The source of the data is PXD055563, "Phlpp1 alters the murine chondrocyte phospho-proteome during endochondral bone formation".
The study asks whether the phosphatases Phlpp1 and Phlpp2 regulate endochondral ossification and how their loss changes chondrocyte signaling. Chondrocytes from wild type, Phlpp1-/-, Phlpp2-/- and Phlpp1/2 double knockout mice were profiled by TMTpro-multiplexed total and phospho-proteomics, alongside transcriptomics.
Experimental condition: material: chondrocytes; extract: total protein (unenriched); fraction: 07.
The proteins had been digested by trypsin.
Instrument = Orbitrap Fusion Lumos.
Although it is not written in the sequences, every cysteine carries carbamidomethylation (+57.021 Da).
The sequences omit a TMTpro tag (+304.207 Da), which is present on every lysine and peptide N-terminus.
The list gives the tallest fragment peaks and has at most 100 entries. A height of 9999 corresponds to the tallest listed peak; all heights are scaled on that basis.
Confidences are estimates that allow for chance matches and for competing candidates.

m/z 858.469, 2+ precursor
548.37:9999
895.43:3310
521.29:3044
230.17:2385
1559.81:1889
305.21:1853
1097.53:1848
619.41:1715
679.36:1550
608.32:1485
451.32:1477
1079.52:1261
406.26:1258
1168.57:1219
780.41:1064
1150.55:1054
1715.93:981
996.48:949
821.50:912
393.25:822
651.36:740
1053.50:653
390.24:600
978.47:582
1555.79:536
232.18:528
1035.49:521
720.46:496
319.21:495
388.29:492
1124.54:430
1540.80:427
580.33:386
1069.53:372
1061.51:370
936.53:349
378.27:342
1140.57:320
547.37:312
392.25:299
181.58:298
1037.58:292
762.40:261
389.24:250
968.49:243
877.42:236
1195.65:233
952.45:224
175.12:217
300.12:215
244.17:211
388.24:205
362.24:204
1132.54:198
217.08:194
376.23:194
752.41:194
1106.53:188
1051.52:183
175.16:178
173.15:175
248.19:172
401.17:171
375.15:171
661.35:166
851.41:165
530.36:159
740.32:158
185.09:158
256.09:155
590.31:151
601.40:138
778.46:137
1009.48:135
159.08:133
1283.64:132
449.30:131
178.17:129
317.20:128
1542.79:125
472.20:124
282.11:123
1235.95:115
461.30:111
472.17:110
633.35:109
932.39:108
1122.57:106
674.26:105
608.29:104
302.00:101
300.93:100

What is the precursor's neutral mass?
The m/z less the proton mass (1.00728), all multiplied by 2, is 1714.923 Da.

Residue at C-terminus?
Lysine, i.e. K.

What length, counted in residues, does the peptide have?
The peptide has 11 residues.

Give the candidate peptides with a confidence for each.
TDSATDTTAPK
Confidence: 0.99

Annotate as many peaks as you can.
159.08 [SA internal], 217.08 [TD internal], 305.21 [intact tag], 375.15 [DSAT internal], 378.27 [a1], 406.26 [b1], 451.32 [y1], 521.29 [b2], 530.36 [y2-H2O], 548.37 [y2], 580.33 [a3], 590.31 [b3-H2O], 601.40 [y3-H2O], 608.32 [b3], 619.41 [y3], 651.36 [a4], 661.35 [b4-H2O], 679.36 [b4], 720.46 [y4], 752.41 [a5], 762.40 [b5-H2O], 780.41 [b5], 821.50 [y5], 877.42 [b6-H2O], 895.43 [b6], 936.53 [y6], 968.49 [a7], 978.47 [b7-H2O], 996.48 [b7], 1037.58 [y7], 1069.53 [a8], 1079.52 [b8-H2O], 1097.53 [b8], 1140.57 [a9], 1150.55 [b9-H2O], 1168.57 [b9], 1195.65 [y9], 1715.93 [p]

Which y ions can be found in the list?
y1, y2, y3, y4, y5, y6, y7 and y9.

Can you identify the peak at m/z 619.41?
mz=619.41; ion=y3; description=the last 3 residues (APK), charge 1+

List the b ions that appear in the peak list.
b1, b2, b3, b4, b5, b6, b7, b8 and b9.